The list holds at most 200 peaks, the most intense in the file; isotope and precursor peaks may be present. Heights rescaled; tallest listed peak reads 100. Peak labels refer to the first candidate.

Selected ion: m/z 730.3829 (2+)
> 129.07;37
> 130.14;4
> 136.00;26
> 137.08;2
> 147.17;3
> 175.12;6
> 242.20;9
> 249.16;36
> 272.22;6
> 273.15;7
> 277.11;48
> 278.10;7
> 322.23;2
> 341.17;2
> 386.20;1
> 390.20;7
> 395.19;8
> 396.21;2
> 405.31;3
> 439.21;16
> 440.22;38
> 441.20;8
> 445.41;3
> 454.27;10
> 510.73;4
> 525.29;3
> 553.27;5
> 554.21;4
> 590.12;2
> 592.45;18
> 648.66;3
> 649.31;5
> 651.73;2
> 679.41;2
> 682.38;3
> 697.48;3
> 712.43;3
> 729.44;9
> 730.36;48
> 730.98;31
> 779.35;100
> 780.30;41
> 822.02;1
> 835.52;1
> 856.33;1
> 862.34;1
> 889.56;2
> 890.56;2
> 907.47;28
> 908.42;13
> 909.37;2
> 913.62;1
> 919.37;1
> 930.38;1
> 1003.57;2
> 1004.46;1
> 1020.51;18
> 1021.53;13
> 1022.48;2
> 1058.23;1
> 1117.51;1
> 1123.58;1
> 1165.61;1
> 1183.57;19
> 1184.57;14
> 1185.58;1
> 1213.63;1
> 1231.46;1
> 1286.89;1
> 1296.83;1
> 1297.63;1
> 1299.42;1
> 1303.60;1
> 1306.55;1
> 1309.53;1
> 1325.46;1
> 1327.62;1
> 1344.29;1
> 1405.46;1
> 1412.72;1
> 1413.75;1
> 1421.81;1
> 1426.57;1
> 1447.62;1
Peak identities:
175.12: y1 +R
439.21: y3 +YT
554.21: y4 +D
682.38: y5 +Q
779.35: y6 +P
390.20: y6 2+
907.47: y7 +K
1020.51: y8 +L
510.73: y8 2+
1183.57: y9 +Y
592.45: y9 2+
649.31: y10 2+ +L
277.11: b2 +YL
440.22: b3 +Y
553.27: b4 +L
1021.53: b8
890.56: y7-NH3
249.16: a2
525.29: a4
441.20: b3 M+1
780.30: y6 M+1
908.42: y7 M+1
1022.48: b8 M+1
Leading candidate: YLYLKPQDYTR (confidence 0.99)
Modifications: none | Elemental formula: C69H102N16O19 | Calculated monoisotopic mass: 1458.7507 Da | From protein: acetyl-CoA carboxylase (LOC108715603, A0A1L8HZX3) | Position in protein: 1829-1839 | Taxon: Xenopus laevis | Stretches of unproven order: Y9-T10

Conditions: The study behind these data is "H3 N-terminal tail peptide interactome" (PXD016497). The sample comes from Xenopus laevis. Experimental condition: material: egg extract; extract: biotinylated H3.3 N-terminal tail peptide pull-down, streptavidin beads. The digestion used trypsin. Mass spectrometer Orbitrap Fusion, fragmentation HCD. Fragment masses are of low resolution, good to about 0.5 m/z.